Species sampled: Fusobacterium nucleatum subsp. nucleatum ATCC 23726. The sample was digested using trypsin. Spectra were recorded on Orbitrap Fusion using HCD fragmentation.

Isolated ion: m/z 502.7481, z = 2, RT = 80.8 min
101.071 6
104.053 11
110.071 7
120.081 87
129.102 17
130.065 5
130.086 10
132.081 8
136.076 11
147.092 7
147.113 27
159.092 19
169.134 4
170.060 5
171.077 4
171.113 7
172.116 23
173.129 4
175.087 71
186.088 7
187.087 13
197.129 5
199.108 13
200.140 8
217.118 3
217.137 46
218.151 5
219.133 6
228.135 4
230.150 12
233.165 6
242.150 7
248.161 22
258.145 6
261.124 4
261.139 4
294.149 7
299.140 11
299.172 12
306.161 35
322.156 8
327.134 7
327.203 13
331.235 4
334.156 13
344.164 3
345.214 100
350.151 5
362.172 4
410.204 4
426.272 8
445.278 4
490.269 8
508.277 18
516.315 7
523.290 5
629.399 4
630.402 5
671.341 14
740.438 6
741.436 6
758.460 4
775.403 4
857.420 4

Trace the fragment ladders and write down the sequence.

Neutral mass 1003.482 Da (precursor m/z 502.7481, 2+).

y series, read from the C-terminus, starting from water plus a proton (19.018):
y1 147.113: +128.095 = K
y2 248.161: +101.048 = T
y3 345.214: +97.053 = P
y4 508.277: +163.063 = Y
y5 671.341: +163.064 = Y
y6 857.420: +186.079 = W
From the final y ion to the whole peptide (MH+): 147.07 = F

The match is the peptide FWYYPTK. Its calculated mass is 1003.480 Da.

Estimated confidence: very high
Marked peaks:
m/z 147.113: y1
m/z 248.161: y2
m/z 345.214: y3
m/z 508.277: y4
m/z 671.341: y5
m/z 857.420: y6
m/z 334.156: b2
m/z 129.102: y1-H2O
m/z 130.086: y1-NH3
m/z 230.150: y2-H2O
m/z 327.203: y3-H2O
m/z 490.269: y4-H2O
m/z 306.161: a2
m/z 171.113: int PT-CO
m/z 199.108: int PT
m/z 261.124: int YP
m/z 299.140: int YY-CO
m/z 322.156: int WY-CO
m/z 327.134: int YY
m/z 344.164: int YPT-H2O
m/z 350.151: int WY
m/z 362.172: int YPT
m/z 120.081: Imm-F
m/z 136.076: Imm-Y
m/z 159.092: Imm-W